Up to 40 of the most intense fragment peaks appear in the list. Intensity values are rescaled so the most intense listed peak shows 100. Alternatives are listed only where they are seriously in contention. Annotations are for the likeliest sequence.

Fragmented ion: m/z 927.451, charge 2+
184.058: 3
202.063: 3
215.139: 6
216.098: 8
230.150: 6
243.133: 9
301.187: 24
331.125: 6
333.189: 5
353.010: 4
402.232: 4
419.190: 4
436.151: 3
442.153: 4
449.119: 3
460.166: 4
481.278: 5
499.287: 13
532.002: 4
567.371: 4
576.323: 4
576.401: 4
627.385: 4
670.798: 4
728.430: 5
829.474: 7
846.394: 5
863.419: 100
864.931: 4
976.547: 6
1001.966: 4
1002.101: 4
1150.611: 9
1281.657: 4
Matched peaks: y3+ (301.187), y4+ (402.232), y5+ (499.287), y6+ (627.385), y7+ (728.430), y8+ (829.474), y9+ (976.547), y11+ (1150.611), y12+ (1281.657), b2+ (243.133), y5-H2O+ (481.278), a2+ (215.139), NTD internal (331.125), ENTD internal (460.166)
Leading candidate: LENTDMSSFTTKPTPGK
Confidence: almost certain, 99%
Modified residues: none; Elemental formula: C79H128N20O29S; Calculated monoisotopic mass: 1852.8877 Da; Matched intensity: 37%; Cleavages seen: 10 of 16; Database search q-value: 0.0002; Source protein: Polysulfide reductase, subunit B, putative (CT2241, Q8KAC2); Protein positions: 32-48; Species: Chlorobaculum tepidum; Neutral mass: 1852.887 Da; Termini: one end was not made by the enzyme; Order not fixed by the main ion series: L1-E2, N3-D5, P15-K17

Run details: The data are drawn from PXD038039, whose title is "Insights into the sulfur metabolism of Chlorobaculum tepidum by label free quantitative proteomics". This one is from Chlorobaculum tepidum TLS. Lysis in S-TRAP buffer, TCEP/IAA, S-TRAP digestion, C18 desalting; nanoLC (C18, 45 min gradient for globules, 180 min for cells) on Orbitrap Fusion Lumos, DDA, HCD. The sample was digested using trypsin. The spectra were recorded with HCD fragmentation.